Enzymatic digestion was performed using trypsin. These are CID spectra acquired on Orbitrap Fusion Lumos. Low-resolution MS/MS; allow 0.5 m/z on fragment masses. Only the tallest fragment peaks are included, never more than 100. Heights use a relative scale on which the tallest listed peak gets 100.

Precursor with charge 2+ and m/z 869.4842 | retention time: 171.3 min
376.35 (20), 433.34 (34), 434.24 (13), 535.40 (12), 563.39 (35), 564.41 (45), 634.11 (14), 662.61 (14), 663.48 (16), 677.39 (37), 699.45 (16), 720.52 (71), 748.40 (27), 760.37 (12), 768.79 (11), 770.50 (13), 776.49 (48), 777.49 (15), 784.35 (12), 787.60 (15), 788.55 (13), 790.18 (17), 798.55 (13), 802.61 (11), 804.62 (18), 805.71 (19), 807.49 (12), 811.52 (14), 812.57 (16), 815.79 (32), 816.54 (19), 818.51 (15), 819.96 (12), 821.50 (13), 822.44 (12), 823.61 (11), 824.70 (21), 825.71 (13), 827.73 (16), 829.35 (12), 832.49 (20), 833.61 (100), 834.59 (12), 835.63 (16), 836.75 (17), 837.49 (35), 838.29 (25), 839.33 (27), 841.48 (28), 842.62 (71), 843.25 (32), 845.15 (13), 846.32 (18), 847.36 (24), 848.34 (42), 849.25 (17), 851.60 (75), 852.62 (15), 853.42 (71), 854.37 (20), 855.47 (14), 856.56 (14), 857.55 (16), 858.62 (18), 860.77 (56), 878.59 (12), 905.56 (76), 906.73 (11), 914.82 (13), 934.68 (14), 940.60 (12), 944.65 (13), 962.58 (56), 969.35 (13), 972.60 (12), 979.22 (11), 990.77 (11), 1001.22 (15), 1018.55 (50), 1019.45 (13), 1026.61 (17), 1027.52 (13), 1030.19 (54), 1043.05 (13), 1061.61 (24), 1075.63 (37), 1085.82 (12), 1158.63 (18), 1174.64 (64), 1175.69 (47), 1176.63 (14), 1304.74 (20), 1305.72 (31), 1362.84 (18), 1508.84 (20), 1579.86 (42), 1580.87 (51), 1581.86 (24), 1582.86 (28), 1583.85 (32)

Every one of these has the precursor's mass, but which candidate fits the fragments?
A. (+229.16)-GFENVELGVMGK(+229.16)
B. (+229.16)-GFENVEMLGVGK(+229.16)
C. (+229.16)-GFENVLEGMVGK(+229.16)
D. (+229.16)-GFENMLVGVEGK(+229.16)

(A)
Ion matches (b and y): 19 for A, 14 for B, 17 for C and 11 for D.

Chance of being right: 0.99
Assignments:
833.61 → y6
905.56 → b6
720.52 → y5
1174.64 → b9
962.58 → y7
860.77 → p-H2O++
1018.55 → b7
776.49 → b5
1175.69 → y9
564.41 → y3
1075.63 → b8
677.39 → b4
563.39 → b3
433.34 → y2
1305.72 → b10
748.40 → a5
1061.61 → y8
1304.74 → y10
376.35 → y1
816.54 → y6-NH3
1362.84 → b11
663.48 → y4
777.49 → b5 isotope
1176.63 → y9 isotope
944.65 → y7-H2O
1019.45 → b7 isotope
535.40 → a3
834.59 → y6 isotope
906.73 → b6 isotope